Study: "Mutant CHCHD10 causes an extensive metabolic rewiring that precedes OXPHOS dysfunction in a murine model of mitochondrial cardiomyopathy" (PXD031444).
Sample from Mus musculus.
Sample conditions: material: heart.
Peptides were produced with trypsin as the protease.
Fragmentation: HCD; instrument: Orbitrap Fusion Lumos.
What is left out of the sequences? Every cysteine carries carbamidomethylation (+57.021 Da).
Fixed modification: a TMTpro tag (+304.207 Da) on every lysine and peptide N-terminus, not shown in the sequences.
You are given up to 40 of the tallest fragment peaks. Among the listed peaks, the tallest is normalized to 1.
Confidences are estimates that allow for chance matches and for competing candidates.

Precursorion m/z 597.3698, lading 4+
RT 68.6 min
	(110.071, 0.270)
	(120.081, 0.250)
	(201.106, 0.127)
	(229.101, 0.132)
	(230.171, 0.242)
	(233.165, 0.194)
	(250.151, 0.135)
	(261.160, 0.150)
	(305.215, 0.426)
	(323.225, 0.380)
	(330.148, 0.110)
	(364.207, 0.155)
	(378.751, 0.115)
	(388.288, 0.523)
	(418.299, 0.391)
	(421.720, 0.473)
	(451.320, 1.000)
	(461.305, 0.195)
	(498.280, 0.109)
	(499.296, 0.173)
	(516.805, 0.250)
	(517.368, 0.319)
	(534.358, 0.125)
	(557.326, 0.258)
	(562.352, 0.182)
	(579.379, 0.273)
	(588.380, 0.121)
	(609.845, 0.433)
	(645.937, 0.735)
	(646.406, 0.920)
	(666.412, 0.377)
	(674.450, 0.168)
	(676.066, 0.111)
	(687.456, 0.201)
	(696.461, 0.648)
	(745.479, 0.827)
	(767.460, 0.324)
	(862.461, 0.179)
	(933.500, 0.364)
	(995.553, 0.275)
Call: LVEVIKTPMTSQK (99%)
PTMs: only the fixed ones | Formula: C89[13C]21H191N19[15N]6O29S | Precursor error: +0.6 ppm | Matched intensity: 59% | Backbone bonds with an ion: 10 of 12 | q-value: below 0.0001 | From protein: Hydroxyacyl-coenzyme A dehydrogenase, mitochondrial (Hadh, Q61425) | Protein positions: 180-192 | Observed mass: 2385.450 Da | Residues the ladder does not order: I5-K6, P8-M9
Fragment assignments:
m/z 201.106: int. PM-CO
m/z 229.101: int. PM
m/z 305.215: intact tag
m/z 330.148: int. TPM
m/z 418.299: b(1)
m/z 451.320: y(1)
m/z 498.280: y(6)++
m/z 517.368: b(2)
m/z 534.358: int. KT
m/z 562.352: y(2)-NH3
m/z 579.379: y(2)
m/z 645.937: b(6)++
m/z 646.406: b(3)
m/z 666.412: y(3)
m/z 687.456: b(7)-H2O++
m/z 696.461: b(7)++
m/z 745.479: b(4)
m/z 767.460: y(4)
m/z 995.553: y(6)